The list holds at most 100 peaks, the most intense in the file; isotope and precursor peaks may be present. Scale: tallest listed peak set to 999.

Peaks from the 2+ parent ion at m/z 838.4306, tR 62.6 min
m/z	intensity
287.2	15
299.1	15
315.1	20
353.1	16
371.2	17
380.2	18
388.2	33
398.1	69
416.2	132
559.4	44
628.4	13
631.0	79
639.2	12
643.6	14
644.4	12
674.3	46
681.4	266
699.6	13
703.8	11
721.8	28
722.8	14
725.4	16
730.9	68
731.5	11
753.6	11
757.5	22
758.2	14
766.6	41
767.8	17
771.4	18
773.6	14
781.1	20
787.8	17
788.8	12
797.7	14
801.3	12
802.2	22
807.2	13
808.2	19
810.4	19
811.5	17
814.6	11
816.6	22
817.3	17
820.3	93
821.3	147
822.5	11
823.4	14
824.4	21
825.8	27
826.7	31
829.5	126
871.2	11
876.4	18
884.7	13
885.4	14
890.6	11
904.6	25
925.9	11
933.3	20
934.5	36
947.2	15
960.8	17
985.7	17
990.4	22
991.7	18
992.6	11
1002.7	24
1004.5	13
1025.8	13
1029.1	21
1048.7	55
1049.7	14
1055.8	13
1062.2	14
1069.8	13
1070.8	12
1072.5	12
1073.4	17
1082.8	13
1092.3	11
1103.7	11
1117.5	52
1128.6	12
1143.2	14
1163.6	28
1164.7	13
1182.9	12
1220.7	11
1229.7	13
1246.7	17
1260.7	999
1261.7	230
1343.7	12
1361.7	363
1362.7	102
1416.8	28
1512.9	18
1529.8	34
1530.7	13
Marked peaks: b4 (315.1) | a5 (388.2) | b5-H2O (398.1) | b5 (416.2) | y5 (559.4) | y11^2+ (631.0) | y6 (674.3) | y12^2+ (681.4) | y13^2+ (730.9) | y14-H2O^2+ (757.5) | y14^2+ (766.6) | y7 (821.3) | y7 13C (822.5) | precursor-H2O^2+ (829.5) | y8 (934.5) | b10 (1002.7) | y9 (1048.7) | y9 13C (1049.7) | b11 (1117.5) | y10 (1163.6) | y10 13C (1164.7) | y11 (1260.7) | y11 13C (1261.7) | y12 (1361.7) | y12 13C (1362.7) | b14 (1416.8) | b15 (1529.8) | b15 13C (1530.7)
Plausible peptides:
1. GSAVTPDNLFDEGLIK (almost certain)
Molecular formula: C74H118N18O26
Calculated mass: 1674.8465 Da
Mass error: +0.1 ppm
Bond coverage: 12 of 15
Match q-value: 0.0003

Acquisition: Metaproteomics of a methanogenic limonene-degrading enrichment culture containing Methanosaeta and the Omnitrophica (OP3) epibiont Candidatus Velamenicoccus archaeovorus, to study its predatory metabolism. Two replicate cultures were split by differential centrifugation into three cell fractions (10kS cells, 100S aggregates, 100S cells), each separated by SDS-PAGE into 10 gel slices. Experimental condition: run type: fraction series; organism: Methanosaeta and Candidatus Velamenicoccus archaeovorus (enrichment culture); material: cells; medium: methanogenic medium with limonene as carbon source; fraction: gel slice 10. Protein cleavage by trypsin. Peptides were fragmented with CID and the spectra were recorded on LTQ Orbitrap Velos. Fragments were measured at unit resolution, so match them within 0.5 m/z.